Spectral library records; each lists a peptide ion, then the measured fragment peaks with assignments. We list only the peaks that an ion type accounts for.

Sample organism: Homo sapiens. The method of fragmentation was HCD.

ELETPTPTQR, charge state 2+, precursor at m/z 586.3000
171.113	5	internal TP-28
175.119	7	y1
199.108	6	internal TP
213.087	11	internal ET-18
215.139	33	a2
225.123	18	b2-18
231.097	10	internal ET
243.134	15	b2
350.193	16	y6^2
354.166	11	b3-18
372.176	7	b3
400.718	5	y7^2
455.212	9	b4-18
484.252	5	y4-17
501.278	32	y4
602.326	8	y5
681.369	6	y6-18
699.379	100	y6
750.361	4	b7-18
800.426	25	y7
911.455	4	y8-18
929.468	24	y8
Estimated confidence: near certain